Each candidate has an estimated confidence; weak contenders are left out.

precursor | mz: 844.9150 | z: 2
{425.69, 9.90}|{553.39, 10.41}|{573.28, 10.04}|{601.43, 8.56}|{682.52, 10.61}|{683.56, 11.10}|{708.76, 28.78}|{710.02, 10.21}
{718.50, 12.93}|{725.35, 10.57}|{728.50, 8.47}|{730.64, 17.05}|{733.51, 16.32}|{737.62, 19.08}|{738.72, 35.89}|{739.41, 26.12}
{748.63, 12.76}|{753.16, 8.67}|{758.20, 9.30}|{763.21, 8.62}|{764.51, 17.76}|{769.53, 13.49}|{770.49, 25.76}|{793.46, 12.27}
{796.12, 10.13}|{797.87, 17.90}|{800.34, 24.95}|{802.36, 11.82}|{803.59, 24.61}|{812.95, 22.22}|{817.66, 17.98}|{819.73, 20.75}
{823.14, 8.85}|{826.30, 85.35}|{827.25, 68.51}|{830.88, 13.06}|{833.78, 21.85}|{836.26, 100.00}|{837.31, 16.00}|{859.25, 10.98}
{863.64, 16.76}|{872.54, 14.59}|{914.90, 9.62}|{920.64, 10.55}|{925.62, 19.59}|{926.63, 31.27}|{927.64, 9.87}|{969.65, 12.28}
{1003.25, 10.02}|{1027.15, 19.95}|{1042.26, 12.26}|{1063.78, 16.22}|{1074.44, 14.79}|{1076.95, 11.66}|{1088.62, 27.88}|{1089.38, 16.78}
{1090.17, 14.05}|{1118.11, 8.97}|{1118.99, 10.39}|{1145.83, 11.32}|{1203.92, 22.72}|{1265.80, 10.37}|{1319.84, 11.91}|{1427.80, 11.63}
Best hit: VITGTEYVGSEQYSR (99%)
Modifications: none | Calculated monoisotopic mass: 1687.8053 Da | Error: +6.0 ppm | Share of listed intensity explained: 31% | Bonds covered: 8 of 14 | From protein: Carboxysome shell protein (BAE27_10680, A0A1E7YL28) | Observed mass: 1687.815 Da
Fragment ions: y4 = 553.39; b6 = 601.43; y5 = 682.52; y13++ = 738.72; b7 = 764.51; y6 = 769.53; y7 = 826.30; prec-H2O++ = 836.26; b8 = 863.64; b9 = 920.64; y8 = 925.62; y9 = 1088.62; b13 = 1427.80

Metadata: The origin of the sample is Acidithiobacillus caldus. Sample conditions: strain: DSM 8584; genome: GCF_000175575.2; setting: axenic continuous culture, 38 °C; medium: Mackintosh basal salt medium with 5 mM potassium tetrathionate, pH 2.0. The proteins underwent trypsin digestion. The instrument was LTQ Orbitrap Elite, and the fragmentation method was CID. The fragment scans are low resolution (about ±0.5 m/z).